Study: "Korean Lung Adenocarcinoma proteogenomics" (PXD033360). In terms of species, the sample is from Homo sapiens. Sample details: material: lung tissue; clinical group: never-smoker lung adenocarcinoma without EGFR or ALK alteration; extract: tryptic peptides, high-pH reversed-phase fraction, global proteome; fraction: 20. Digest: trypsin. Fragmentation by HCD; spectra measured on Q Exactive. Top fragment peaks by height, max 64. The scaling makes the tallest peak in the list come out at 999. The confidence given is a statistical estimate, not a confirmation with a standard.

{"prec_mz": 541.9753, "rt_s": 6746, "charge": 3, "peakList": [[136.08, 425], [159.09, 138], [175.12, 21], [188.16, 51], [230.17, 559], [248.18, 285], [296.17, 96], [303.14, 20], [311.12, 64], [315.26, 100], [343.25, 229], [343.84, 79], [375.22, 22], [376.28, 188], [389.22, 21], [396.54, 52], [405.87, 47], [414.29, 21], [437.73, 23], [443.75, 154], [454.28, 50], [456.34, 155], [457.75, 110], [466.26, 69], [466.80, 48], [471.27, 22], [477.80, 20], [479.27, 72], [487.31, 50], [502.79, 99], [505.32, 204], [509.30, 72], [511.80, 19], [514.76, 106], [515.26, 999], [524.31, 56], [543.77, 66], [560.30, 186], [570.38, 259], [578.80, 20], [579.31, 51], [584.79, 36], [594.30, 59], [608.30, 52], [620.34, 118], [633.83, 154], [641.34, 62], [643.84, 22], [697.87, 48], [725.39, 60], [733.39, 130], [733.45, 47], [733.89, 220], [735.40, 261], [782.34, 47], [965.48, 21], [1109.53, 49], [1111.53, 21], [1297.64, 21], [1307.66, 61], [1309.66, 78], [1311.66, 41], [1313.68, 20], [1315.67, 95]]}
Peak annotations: imm. Y 136.08; tag ion 230.17; a1 315.26; b1 343.25; y1 376.28; y5-NH3^2 437.73; b2 456.34; y2-H2O 487.31; b6^2 502.79; y2 505.32; b7^2 560.30; b3 570.38; y7^2 584.79; y3 620.34; y8^2 641.34; b4 733.45
Possible sequences:
* [+229.1629]-IINYRDDEK[+229.1629], probability 99%
Elemental formula: C66[13C]8H120N16[15N]2O22
Monoisotopic mass: 1622.9034 Da
Error: +0.4 ppm
Matched intensity: 39%
Bond coverage: 7 of 8
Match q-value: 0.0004
Protein match: Ubiquitin carboxyl-terminal hydrolase 7 (USP7, Q93009)
Protein positions: 140-148
Precursor neutral mass: 1622.904 Da
Residues the ladder does not order: R5-D6